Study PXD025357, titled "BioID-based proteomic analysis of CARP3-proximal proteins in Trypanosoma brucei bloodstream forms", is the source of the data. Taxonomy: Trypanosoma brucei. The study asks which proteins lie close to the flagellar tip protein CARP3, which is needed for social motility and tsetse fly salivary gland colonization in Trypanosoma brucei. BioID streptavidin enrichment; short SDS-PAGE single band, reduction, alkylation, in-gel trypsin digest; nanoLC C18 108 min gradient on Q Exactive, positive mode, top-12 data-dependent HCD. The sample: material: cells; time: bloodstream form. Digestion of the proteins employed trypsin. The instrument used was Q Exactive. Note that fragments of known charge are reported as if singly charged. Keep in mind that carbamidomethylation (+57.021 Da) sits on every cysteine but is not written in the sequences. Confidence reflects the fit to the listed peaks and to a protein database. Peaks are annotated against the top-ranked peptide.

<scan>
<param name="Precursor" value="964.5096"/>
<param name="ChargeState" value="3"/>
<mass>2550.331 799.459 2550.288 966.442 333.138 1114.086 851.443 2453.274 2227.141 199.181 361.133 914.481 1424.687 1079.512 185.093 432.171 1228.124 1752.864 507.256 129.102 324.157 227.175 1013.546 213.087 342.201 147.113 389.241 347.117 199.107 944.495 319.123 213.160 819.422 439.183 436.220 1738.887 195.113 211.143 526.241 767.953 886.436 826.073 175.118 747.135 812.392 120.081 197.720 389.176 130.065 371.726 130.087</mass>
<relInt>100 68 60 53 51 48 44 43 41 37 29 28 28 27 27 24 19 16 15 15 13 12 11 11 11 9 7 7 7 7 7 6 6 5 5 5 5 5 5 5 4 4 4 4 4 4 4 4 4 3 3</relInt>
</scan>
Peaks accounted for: 147.11 y1 | 389.24 y3 | 799.46 y7 | 914.48 y8 | 1013.55 y9 | 2227.14 y21 | 1114.09 y21^2 | 2453.27 y23 | 2550.33 y24 | 227.18 b2 | 342.20 b3 | 129.10 y1-H2O | 130.09 y1-NH3 | 199.18 a2 | 185.09 int. DP-CO | 195.11 int. PP | 199.11 int. PT | 211.14 int. PL | 213.09 int. DP | 213.16 int. IV | 324.16 int. PPE | 439.18 int. DPPE
Top candidate: LLDPPEPTATGLTTKDDIVDPLAELEK
Confidence in the match: fairly confident
Other candidates: n/a
Modified residues: none | Monoisotopic mass: 2890.5063 Da | Bond coverage: 9 of 26 | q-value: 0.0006 | Order taken from the database: P5-E6, P7-I18, P21-E24, L25-E26